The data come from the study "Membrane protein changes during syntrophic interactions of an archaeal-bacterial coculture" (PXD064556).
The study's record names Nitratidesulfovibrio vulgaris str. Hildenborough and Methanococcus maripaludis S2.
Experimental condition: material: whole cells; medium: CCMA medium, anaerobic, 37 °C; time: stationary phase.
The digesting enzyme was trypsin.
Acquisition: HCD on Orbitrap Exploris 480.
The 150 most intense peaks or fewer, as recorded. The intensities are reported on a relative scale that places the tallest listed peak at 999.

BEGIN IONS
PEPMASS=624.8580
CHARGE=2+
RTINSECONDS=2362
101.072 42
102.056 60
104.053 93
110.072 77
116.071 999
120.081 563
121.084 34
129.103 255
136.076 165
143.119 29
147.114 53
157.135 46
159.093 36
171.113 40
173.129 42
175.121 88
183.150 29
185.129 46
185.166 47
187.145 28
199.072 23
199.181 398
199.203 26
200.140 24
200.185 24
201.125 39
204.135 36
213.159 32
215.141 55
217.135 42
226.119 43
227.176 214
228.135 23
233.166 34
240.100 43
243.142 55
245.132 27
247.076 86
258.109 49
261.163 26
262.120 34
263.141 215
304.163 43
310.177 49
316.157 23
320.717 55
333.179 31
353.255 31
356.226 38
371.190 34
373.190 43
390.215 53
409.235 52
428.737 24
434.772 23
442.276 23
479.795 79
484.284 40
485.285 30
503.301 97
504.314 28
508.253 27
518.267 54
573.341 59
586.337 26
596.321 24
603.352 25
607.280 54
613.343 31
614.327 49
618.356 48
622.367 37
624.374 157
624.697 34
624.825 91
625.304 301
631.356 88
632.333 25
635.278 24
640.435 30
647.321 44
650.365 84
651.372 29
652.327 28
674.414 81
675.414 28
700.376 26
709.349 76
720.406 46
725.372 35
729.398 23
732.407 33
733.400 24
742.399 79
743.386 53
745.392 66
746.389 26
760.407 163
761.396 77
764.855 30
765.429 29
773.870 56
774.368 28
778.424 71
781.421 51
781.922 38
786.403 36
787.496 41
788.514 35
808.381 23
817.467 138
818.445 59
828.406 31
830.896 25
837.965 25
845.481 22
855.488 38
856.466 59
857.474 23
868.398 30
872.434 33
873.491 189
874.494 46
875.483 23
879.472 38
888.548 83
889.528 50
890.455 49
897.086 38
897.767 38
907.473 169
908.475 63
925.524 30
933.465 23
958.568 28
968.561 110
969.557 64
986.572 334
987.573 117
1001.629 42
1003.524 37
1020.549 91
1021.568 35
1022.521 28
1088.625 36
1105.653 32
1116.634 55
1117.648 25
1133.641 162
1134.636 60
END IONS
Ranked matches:
1. ILEQFNKLFP (secure)
Modified residues: none
Calculated monoisotopic mass: 1247.6914 Da
Backbone bonds with an ion: 6 of 9
Source protein: Chemotaxis protein CheY (cheY, Q6LYQ5)
Protein positions: 114-123
Residues whose order the peaks leave open: E3-Q4, F5-N6
Matched peaks: 116.07: y1, 263.14: y2, 765.43: y6, 227.18: b2, 484.28: b4, 745.39: b6, 873.49: b7, 986.57: b8, 1133.64: b9, 245.13: y2-H2O, 613.34: b5-H2O, 614.33: b5-NH3, 856.47: b7-NH3, 428.74: b7-NH3^2, 968.56: b8-H2O, 199.18: a2, 1105.65: a9, 233.17: internal LF-CO, 240.10: internal EQ-H2O, 258.11: internal EQ, 261.16: internal LF, 262.12: internal FN, 390.22: internal FNK, 503.30: internal FNKL, 518.27: internal LEQF, 101.07: immonium Q, 102.06: immonium E, 120.08: immonium F, 121.08: immonium F 13C, 200.19: a2 13C, 746.39: b6 13C, 857.47: b7-NH3 13C, 874.49: b7 13C, 969.56: b8-H2O 13C, 987.57: b8 13C, 1134.64: b9 13C
Likely co-fragmented peptide: MDITLTLAELK, 2+, precursor 624.35. Ions: 147.11: y1, 247.08: b2, 674.41: y6, 787.50: y7, 888.55: y8, 1001.63: y9